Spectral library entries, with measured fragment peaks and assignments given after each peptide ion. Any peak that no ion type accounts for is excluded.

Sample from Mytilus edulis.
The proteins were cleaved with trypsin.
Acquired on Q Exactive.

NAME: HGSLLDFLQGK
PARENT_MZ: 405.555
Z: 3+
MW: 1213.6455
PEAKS
* mz[707.368] = 121 [y6]
* mz[623.307] = 178 [b6]
* mz[592.345] = 52 [y5]
* mz[508.286] = 145 [b5]
* mz[445.274] = 236 [y4]
* mz[395.202] = 678 [b4]
* mz[389.215] = 37 [internal-FLQ]
* mz[377.192] = 128 [b4-H2O]
* mz[367.207] = 154 [a4]
* mz[332.191] = 195 [y3]
* mz[315.164] = 244 [y3-NH3]
* mz[314.182] = 231 [y3-H2O]
* mz[282.118] = 371 [b3]
* mz[264.110] = 106 [b3-H2O]
* mz[263.101] = 138 [internal-DF]
* mz[242.149] = 67 [internal-LQ]
* mz[235.106] = 210 [internal-DF-CO]
* mz[204.134] = 200 [y2]
* mz[195.087] = 322 [b2]
* mz[186.087] = 54 [internal-QG]
* mz[147.112] = 41 [y1]
* mz[130.086] = 42 [y1-NH3]
* mz[129.101] = 122 [y1-H2O]
* mz[120.080] = 659 [F immonium]
* mz[110.071] = 308 [H immonium]
* mz[101.071] = 65 [Q immonium]
* mz[88.039] = 61 [D immonium]
* mz[86.096] = 999 [L/I immonium]
* mz[84.081] = 119 [K-NH3 immonium]
Posterior probability: 99%

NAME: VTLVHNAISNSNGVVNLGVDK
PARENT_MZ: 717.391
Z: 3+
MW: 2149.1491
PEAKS
* mz[1084.561] = 86 [y11-NH3]
* mz[1014.552] = 210 [y10]
* mz[917.528] = 159 [b9-H2O]
* mz[900.526] = 377 [y9]
* mz[848.505] = 476 [b8]
* mz[744.430] = 999 [y7]
* mz[735.415] = 544 [b7]
* mz[664.371] = 159 [b6]
* mz[654.337] = 138 [b13 2+]
* mz[645.354] = 549 [y6]
* mz[550.333] = 75 [b5]
* mz[531.315] = 275 [y5]
* mz[418.230] = 484 [y4]
* mz[384.222] = 159 [internal-VNLG]
* mz[296.196] = 79 [b3-H2O]
* mz[285.155] = 77 [internal-NLG]
* mz[262.139] = 313 [y2]
* mz[201.123] = 889 [b2]
* mz[173.128] = 83 [a2]
Posterior probability: 99%

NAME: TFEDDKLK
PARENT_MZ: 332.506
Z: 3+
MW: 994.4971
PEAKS
* mz[747.384] = 67 [y6]
* mz[729.375] = 30 [y6-H2O]
* mz[618.343] = 104 [y5]
* mz[503.316] = 40 [y4]
* mz[472.237] = 47 [internal-DDKL]
* mz[388.291] = 41 [y3]
* mz[365.191] = 84 [y6-H2O 2+]
* mz[357.213] = 21 [internal-DKL]
* mz[277.118] = 37 [internal-FE]
* mz[260.196] = 89 [y2]
* mz[252.162] = 58 [y4 2+]
* mz[249.122] = 147 [b2]
* mz[244.128] = 47 [internal-DK]
* mz[242.186] = 25 [y2-H2O]
* mz[221.128] = 248 [a2]
* mz[186.136] = 29 [y3-NH3 2+]
* mz[147.112] = 218 [y1]
* mz[130.086] = 160 [y1-NH3]
* mz[129.102] = 578 [y1-H2O]
* mz[120.081] = 999 [F immonium]
* mz[102.055] = 60 [E immonium]
* mz[88.039] = 59 [D immonium]
* mz[86.097] = 364 [L/I immonium]
* mz[84.081] = 348 [K-NH3 immonium]
* mz[84.045] = 210 [E-H2O immonium]
* mz[74.060] = 299 [y1 2+]
Posterior probability: 99%

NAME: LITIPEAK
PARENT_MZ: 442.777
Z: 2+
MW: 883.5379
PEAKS
* mz[771.464] = 31 [y7]
* mz[658.375] = 169 [y6]
* mz[557.326] = 37 [y5]
* mz[426.232] = 16 [y4-H2O]
* mz[347.192] = 20 [y3]
* mz[329.181] = 25 [y3-H2O]
* mz[328.222] = 24 [b3]
* mz[310.211] = 38 [b3-H2O]
* mz[298.138] = 115 [internal-PEA]
* mz[227.174] = 81 [b2]
* mz[227.102] = 99 [internal-PE]
* mz[218.149] = 254 [y2]
* mz[215.139] = 91 [internal-IT]
* mz[201.123] = 17 [y2-NH3]
* mz[200.139] = 30 [y2-H2O]
* mz[199.180] = 442 [a2]
* mz[199.108] = 36 [internal-PE-CO]
* mz[197.128] = 71 [internal-IT-H2O]
* mz[187.143] = 60 [internal-IT-CO]
* mz[147.113] = 77 [y1]
* mz[130.086] = 35 [y1-NH3]
* mz[129.102] = 139 [y1-H2O]
* mz[86.097] = 999 [L/I immonium]
* mz[84.081] = 56 [K-NH3 immonium]
* mz[84.045] = 31 [E-H2O immonium]
* mz[74.060] = 13 [T immonium]
* mz[70.065] = 70 [P immonium]
Posterior probability: 99%